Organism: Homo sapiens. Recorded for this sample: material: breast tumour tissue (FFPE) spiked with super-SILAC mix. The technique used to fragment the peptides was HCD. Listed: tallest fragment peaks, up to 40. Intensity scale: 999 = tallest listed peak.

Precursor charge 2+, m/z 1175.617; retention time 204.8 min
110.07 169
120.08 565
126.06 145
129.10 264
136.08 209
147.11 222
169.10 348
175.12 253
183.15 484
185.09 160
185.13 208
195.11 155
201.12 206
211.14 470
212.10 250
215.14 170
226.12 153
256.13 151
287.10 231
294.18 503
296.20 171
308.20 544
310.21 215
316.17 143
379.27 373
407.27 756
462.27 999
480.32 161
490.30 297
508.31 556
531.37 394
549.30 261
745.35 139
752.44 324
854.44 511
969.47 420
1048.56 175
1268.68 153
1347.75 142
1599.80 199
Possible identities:
#1 PPLVTPFPNTGFIN(+0.98)GFTSPAFK	secure
Modifications: deamidation on N14
Calculated monoisotopic mass: 2349.2045 Da
Matched intensity: 77%
Bond coverage: 12 of 21
From protein: La-related protein 4B (LARP4B, Q92615)
Organism: Homo sapiens
Order taken from the database: P6-F7, P8-F12, G15-T17, P19-A20
Explained peaks:
110.07 169 n/a
120.08 565 immonium F
126.06 145 n/a
129.10 264 y1-H2O
136.08 209 n/a
147.11 222 y1
169.10 348 int. PA
175.12 253 n/a
183.15 484 int. PL-CO
185.09 160 int. SP
185.13 208 n/a
195.11 155 b2
201.12 206 int. VT
211.14 470 int. PL
212.10 250 int. PN
215.14 170 n/a
226.12 153 n/a
256.13 151 int. SPA
287.10 231 n/a
294.18 503 y2
296.20 171 n/a
308.20 544 b3
310.21 215 int. PLV
316.17 143 int. PAF
379.27 373 a4
407.27 756 b4
462.27 999 y4
480.32 161 a5
490.30 297 b5-H2O
508.31 556 b5
531.37 394 n/a
549.30 261 y5
745.35 139 n/a
752.44 324 b7
854.44 511 y8
969.47 420 y9
1048.56 175 n/a
1268.68 153 b12
1347.75 142 n/a
1599.80 199 n/a